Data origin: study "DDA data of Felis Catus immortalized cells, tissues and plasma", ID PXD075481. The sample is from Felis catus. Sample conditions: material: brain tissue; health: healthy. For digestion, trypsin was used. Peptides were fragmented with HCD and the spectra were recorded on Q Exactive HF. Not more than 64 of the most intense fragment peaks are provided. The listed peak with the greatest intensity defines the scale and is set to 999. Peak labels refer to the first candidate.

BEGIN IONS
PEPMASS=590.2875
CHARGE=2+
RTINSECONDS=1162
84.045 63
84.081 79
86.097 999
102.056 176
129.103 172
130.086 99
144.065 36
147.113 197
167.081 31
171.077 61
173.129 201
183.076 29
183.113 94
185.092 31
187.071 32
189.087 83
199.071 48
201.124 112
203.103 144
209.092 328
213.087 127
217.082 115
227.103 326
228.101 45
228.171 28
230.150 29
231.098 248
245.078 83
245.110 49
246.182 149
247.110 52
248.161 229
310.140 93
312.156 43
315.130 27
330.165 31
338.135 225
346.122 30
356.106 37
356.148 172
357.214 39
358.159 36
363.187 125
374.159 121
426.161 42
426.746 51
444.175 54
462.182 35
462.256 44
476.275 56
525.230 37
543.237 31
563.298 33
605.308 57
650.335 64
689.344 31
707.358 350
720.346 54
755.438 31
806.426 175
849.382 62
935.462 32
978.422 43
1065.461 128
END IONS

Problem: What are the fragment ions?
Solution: 147.113 (y1) | 246.182 (y2) | 462.256 (y4) | 563.298 (y5) | 650.335 (y6) | 707.358 (y7) | 806.426 (y8) | 935.462 (y9) | 144.065 (b1) | 245.110 (b2) | 374.159 (b3) | 129.103 (y1-H2O) | 130.086 (y1-NH3) | 228.171 (y2-H2O) | 357.214 (y3-H2O) | 689.344 (y7-H2O) | 227.103 (b2-H2O) | 356.148 (b3-H2O) | 312.156 (int TEV-H2O) | 330.165 (int TEV) | 84.045 (E-H2O immonium) | 84.081 (K-NH3 immonium) | 102.056 (E immonium)

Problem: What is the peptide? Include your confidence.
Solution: (ac)-TTEVGSTSEVK [high, 99%]

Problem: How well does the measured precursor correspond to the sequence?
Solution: Expected m/z 590.2906; deviation -5.3 ppm.

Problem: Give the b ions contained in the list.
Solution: b1, b2 and b3.